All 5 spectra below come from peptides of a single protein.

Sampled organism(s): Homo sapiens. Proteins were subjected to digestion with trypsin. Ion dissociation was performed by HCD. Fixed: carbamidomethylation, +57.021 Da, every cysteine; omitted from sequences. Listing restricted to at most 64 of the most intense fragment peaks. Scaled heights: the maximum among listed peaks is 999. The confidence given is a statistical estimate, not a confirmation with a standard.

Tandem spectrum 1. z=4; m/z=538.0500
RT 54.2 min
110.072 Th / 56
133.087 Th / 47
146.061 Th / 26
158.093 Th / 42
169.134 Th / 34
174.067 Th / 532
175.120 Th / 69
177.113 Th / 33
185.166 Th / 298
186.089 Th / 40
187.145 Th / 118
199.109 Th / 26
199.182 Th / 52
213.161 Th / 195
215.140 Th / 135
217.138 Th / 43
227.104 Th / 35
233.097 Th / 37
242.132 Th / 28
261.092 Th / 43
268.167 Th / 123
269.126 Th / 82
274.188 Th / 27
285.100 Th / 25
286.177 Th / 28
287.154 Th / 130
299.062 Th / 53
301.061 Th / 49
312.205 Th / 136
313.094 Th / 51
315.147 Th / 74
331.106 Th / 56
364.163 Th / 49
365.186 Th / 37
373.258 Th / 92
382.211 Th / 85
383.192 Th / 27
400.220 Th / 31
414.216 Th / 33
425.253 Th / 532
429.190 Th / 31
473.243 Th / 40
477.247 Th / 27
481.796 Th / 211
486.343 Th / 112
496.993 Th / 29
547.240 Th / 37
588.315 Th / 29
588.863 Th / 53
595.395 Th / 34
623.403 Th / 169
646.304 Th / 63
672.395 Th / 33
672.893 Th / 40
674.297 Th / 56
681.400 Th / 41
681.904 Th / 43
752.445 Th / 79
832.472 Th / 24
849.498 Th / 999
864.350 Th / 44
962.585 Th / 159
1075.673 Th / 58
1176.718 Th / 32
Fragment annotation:
175.120,y1
274.188,y2
373.258,y3
486.343,y4
623.403,y5
312.205,y5++
752.445,y6
849.498,y7
425.253,y7++
962.585,y8
481.796,y8++
1075.673,y9
1176.718,y10
588.863,y10++
681.400,y12++
213.161,b2
158.093,y1-NH3
832.472,y7-NH3
672.395,y12-H2O++
672.893,y12-NH3++
185.166,a2
186.089,NA internal
187.145,TL-CO internal
199.109,PE-CO internal
215.140,TL internal
227.104,PE internal
268.167,ATL-H2O internal
286.177,ATL internal
364.163,PEH internal
400.220,INAT internal
414.216,WIN internal
477.247,LPEH internal
110.072,imm. H
681.904,y12++ M+1
Suggested sequence: VLM[Oxidation]EWINATLLPEHIVVR (90%)

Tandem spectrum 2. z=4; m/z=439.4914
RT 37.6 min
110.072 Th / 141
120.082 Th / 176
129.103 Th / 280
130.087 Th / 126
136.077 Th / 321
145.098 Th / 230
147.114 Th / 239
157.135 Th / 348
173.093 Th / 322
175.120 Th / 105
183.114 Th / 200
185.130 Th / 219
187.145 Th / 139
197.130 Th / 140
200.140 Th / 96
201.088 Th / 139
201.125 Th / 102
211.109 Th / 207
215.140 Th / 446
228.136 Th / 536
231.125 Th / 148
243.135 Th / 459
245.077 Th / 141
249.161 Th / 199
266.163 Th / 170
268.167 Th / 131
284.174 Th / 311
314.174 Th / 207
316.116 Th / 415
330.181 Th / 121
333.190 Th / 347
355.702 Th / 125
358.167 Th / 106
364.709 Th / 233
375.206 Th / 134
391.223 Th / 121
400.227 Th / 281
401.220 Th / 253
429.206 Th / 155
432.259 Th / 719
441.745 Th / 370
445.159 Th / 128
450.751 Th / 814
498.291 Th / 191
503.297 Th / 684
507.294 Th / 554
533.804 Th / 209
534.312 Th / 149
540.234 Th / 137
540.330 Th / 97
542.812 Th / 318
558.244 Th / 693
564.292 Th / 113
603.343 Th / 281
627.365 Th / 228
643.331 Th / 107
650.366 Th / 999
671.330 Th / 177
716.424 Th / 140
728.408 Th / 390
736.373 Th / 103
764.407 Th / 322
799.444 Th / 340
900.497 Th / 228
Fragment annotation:
147.114,y1
284.174,y2
540.330,y4
627.365,y5
728.408,y6
364.709,y6++
799.444,y7
400.227,y7++
900.497,y8
450.751,y8++
507.294,y9++
542.812,y10++
243.135,b2
314.174,b3
558.244,b5
671.330,b6
129.103,y1-H2O
130.087,y1-NH3
266.163,y2-H2O
355.702,y6-H2O++
391.223,y7-H2O++
441.745,y8-H2O++
498.291,y9-H2O++
533.804,y10-H2O++
540.234,b5-H2O
215.140,a2
643.331,a6
145.098,TA-CO internal
157.135,IA-CO internal
173.093,TA internal
185.130,IA internal
201.088,EA internal
245.077,ED internal
316.116,AED internal
445.159,EAED internal
110.072,imm. H
Suggested sequence: LEAEDIALTATSQKHK (99%)

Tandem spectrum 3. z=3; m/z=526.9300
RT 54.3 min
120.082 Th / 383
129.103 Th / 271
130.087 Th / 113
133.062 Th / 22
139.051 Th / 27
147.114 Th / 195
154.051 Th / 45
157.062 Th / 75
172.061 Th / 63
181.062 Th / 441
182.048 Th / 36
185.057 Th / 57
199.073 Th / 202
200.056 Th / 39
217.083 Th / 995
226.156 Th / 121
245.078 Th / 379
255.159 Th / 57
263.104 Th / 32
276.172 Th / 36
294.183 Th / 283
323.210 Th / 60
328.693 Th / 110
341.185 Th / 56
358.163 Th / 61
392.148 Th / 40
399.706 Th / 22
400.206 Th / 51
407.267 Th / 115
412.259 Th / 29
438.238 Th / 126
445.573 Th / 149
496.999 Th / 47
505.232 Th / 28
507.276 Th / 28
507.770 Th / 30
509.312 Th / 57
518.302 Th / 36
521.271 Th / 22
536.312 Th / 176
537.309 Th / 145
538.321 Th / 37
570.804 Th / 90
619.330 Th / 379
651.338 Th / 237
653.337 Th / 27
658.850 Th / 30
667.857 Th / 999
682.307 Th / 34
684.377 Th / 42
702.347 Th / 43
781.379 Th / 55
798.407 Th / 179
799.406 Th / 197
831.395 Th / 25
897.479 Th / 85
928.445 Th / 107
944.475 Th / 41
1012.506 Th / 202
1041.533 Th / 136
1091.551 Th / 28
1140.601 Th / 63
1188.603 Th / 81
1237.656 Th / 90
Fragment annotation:
147.114,y1
294.183,y2
407.267,y3
536.312,y4
651.338,y5
798.407,y6
399.706,y6++
897.479,y7
1012.506,y8
1140.601,y9
570.804,y9++
1237.656,y10
619.330,y10++
667.857,y11++
445.573,y11+++
245.078,b2
682.307,b6
781.379,b7
928.445,b8
129.103,y1-H2O
130.087,y1-NH3
276.172,y2-H2O
518.302,y4-H2O
658.850,y11-H2O++
217.083,a2
226.156,PK internal
263.104,FD internal
323.210,PPK internal
341.185,PKD internal
358.163,DEL internal
392.148,FDE internal
438.238,PPKD internal
505.232,FDEL internal
537.309,PPKDV internal
684.377,PPKDVF internal
702.347,PKDVFD internal
120.082,imm. F
Suggested sequence: DEPPKDVFDELFK (99%)

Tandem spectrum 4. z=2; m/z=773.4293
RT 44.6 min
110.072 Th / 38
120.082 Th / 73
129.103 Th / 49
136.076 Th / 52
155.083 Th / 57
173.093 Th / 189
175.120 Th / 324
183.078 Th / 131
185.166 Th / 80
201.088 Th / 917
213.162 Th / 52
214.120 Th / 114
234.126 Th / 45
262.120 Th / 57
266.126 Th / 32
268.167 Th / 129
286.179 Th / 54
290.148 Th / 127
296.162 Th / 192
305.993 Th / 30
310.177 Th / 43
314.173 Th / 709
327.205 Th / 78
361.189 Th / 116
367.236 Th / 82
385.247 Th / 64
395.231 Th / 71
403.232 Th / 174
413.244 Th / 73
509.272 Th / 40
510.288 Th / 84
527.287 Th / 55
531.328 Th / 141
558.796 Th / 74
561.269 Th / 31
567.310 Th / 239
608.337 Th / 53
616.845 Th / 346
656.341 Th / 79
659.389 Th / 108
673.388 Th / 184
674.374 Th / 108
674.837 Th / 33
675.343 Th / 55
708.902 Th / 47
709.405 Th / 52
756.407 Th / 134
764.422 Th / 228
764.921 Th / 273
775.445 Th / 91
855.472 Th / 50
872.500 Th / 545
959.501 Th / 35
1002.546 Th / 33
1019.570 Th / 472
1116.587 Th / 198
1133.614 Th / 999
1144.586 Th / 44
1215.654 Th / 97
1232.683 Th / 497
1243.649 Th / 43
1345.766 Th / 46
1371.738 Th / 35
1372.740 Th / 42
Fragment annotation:
175.120,y1
290.148,y2
403.232,y3
531.328,y4
659.389,y5
872.500,y7
1019.570,y8
510.288,y8++
1133.614,y9
567.310,y9++
1232.683,y10
616.845,y10++
1345.766,y11
673.388,y11++
708.902,y12++
201.088,b2
314.173,b3
413.244,b4
527.287,b5
1371.738,b12
855.472,y7-NH3
1002.546,y8-NH3
1116.587,y9-NH3
558.796,y9-NH3++
1215.654,y10-NH3
608.337,y10-NH3++
183.078,b2-H2O
296.162,b3-H2O
395.231,b4-H2O
509.272,b5-H2O
656.341,b6-H2O
173.093,a2
286.179,a3
385.247,a4
764.422,precursor-H2O++
764.921,precursor-NH3++
185.166,IV-CO internal
213.162,IV internal
214.120,VN internal
234.126,NF-CO internal
262.120,NF internal
327.205,IVN internal
361.189,VNF internal
120.082,imm. F
709.405,y12++ M+1
1372.740,b12 M+1
Suggested sequence: EAIVNFVNQKLDR (99%)

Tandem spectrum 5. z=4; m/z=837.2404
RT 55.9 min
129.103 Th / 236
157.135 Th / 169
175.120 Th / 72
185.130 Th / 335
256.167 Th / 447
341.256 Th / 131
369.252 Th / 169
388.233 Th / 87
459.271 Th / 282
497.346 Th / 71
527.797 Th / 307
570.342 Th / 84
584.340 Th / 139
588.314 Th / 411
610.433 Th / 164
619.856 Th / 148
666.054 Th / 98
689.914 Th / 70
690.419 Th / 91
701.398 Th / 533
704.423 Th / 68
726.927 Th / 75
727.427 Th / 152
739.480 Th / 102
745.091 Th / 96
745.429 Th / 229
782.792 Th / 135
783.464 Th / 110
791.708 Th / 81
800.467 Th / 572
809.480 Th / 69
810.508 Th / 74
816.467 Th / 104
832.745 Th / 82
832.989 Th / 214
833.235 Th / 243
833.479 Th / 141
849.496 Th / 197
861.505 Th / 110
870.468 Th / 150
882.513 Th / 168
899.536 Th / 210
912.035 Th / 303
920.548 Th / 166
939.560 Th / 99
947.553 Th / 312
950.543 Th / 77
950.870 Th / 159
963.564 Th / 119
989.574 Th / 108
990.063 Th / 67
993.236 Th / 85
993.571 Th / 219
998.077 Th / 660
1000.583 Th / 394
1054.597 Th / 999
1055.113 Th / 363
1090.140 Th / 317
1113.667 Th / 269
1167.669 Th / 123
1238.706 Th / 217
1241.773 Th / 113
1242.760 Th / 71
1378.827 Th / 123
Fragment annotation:
175.120,y1
388.233,y3
459.271,y4
588.314,y5
701.398,y6
800.467,y7
899.536,y8
1000.583,y9
1113.667,y10
1241.773,y11
1378.827,y12
689.914,y12++
861.505,y15++
912.035,y16++
947.553,y17++
998.077,y18++
1090.140,y20++
950.543,y26+++
993.236,y27+++
185.130,b2
256.167,b3
369.252,b4
497.346,b5
610.433,b6
739.480,b7
810.508,b8
939.560,b9
527.797,b10++
1167.669,b11
584.340,b11++
1238.706,b12
619.856,b12++
726.927,b14++
745.091,b21+++
782.792,b22+++
816.467,b23+++
849.496,b24+++
882.513,b25+++
809.480,y14-NH3++
989.574,y18-NH3++
157.135,a2
341.256,a4
832.989,precursor-NH3++++
690.419,y12++ M+1
745.429,b21+++ M+1
833.235,precursor-NH3++++ M+1
833.479,precursor-NH3++++ M+2
950.870,y26+++ M+1
993.571,y27+++ M+1
Suggested sequence: LAALKLEAEDIALTATSQKHKLTVVLEAVNR (99%)

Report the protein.
Gamma-parvin (PARVG, Q9HBI0).

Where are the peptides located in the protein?
VLMEWINATLLPEHIVVR (49-66), LAALKLEAEDIALTATSQKHKLTVVLEAVNR (85-115), LEAEDIALTATSQKHK (90-105), DEPPKDVFDELFK (191-203), EAIVNFVNQKLDR (214-226).

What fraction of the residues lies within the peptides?
A total of 75 of 331 residues (23%).